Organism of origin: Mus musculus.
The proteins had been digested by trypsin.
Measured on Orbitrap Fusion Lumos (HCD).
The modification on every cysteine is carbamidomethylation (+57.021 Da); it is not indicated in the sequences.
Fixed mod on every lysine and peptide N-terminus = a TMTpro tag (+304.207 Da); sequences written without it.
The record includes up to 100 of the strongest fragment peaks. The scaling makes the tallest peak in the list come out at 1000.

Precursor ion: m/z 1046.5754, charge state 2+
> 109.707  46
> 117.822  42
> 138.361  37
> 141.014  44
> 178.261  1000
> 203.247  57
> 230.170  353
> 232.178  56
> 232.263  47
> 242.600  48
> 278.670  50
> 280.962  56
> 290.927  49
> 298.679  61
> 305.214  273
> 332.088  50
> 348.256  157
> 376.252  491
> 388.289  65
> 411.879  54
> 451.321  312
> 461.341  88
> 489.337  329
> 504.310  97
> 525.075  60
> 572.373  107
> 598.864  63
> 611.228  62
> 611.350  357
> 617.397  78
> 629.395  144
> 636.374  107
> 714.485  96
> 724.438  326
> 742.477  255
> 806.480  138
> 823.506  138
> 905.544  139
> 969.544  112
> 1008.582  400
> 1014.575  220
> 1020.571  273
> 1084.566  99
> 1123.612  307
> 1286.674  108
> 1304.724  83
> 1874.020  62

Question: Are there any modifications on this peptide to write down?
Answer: Yes, it carries oxidation on M3 and deamidation on N7.

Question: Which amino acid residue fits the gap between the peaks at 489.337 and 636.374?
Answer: The gap is 147.037, which matches methionine (M) with oxidation, residue mass 147.035.

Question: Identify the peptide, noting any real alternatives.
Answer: ALM(ox)GLYN(deam)GQVLCK
Match confidence: 0.99

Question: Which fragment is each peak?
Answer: {"y1": 451.321, "y2": 611.350, "y3": 724.438, "y4": 823.506, "y6": 1008.582, "y7": 1123.612, "y8": 1286.674, "b1": 376.252, "b2": 489.337, "b3": 636.374, "b5": 806.480, "b6": 969.544, "b7": 1084.566, "b3-CH4SO": 572.373, "b4-CH4SO": 629.395, "b5-CH4SO": 742.477, "b6-CH4SO": 905.544, "b7-CH4SO": 1020.571, "b10-CH4SO": 1304.724, "a1": 348.256, "a2": 461.341, "precursor-CH4SO^2": 1014.575, "cleaved tag": 305.214}

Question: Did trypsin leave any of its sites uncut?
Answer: None present.